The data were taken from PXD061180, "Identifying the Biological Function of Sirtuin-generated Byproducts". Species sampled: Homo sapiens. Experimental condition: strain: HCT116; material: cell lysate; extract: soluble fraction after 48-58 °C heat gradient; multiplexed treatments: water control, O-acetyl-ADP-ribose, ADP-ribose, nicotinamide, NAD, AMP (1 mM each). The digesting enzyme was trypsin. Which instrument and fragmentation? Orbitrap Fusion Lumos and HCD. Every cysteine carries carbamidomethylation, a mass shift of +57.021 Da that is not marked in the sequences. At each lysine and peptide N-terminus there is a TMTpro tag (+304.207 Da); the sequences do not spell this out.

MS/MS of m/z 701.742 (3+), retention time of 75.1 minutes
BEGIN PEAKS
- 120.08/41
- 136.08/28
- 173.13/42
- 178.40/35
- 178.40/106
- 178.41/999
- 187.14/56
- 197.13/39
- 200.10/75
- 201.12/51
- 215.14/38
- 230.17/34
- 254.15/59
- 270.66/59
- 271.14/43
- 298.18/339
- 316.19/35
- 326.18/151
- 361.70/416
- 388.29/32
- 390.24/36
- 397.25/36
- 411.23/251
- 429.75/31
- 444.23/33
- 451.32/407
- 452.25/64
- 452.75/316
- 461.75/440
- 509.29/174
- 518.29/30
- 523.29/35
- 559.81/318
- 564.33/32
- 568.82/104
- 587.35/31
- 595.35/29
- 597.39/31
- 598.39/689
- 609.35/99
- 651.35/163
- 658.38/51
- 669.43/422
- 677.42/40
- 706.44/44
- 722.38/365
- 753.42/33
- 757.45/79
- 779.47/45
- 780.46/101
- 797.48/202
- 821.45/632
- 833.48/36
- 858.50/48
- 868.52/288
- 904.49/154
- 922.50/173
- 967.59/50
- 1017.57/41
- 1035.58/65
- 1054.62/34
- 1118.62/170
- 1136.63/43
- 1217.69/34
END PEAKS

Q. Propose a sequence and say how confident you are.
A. M(ox)AQAVTLTVAQAFK - confident

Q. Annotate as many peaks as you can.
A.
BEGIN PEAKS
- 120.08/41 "imm F"
- 136.08/28 "?"
- 173.13/42 "internal VT-CO"
- 178.40/35 "?"
- 178.40/106 "?"
- 178.41/999 "?"
- 187.14/56 "internal TL-CO"
- 197.13/39 "internal TL-H2O"
- 200.10/75 "internal AQ"
- 201.12/51 "internal VT"
- 215.14/38 "internal TL"
- 230.17/34 "?"
- 254.15/59 "?"
- 270.66/59 "?"
- 271.14/43 "internal AQA"
- 298.18/339 "internal TLT-H2O"
- 316.19/35 "internal TLT"
- 326.18/151 "?"
- 361.70/416 "?"
- 388.29/32 "?"
- 390.24/36 "?"
- 397.25/36 "?"
- 411.23/251 "?"
- 429.75/31 "?"
- 444.23/33 "?"
- 451.32/407 "y1"
- 452.25/64 "b1"
- 452.75/316 "?"
- 461.75/440 "?"
- 509.29/174 "?"
- 518.29/30 "?"
- 523.29/35 "b2"
- 559.81/318 "?"
- 564.33/32 "?"
- 568.82/104 "?"
- 587.35/31 "b3-CH4SO"
- 595.35/29 "?"
- 597.39/31 "?"
- 598.39/689 "y2"
- 609.35/99 "?"
- 651.35/163 "b3"
- 658.38/51 "b4-CH4SO"
- 669.43/422 "y3"
- 677.42/40 "?"
- 706.44/44 "?"
- 722.38/365 "b4"
- 753.42/33 "?"
- 757.45/79 "b5-CH4SO"
- 779.47/45 "y4-H2O"
- 780.46/101 "y4-NH3"
- 797.48/202 "y4"
- 821.45/632 "b5"
- 833.48/36 "?"
- 858.50/48 "b6-CH4SO"
- 868.52/288 "y5"
- 904.49/154 "b6-H2O"
- 922.50/173 "b6"
- 967.59/50 "y6"
- 1017.57/41 "b7-H2O"
- 1035.58/65 "b7"
- 1054.62/34 "?"
- 1118.62/170 "b8-H2O"
- 1136.63/43 "b8"
- 1217.69/34 "b9-H2O"
END PEAKS

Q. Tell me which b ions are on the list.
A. b1, b2, b3, b4, b5, b6, b7 and b8.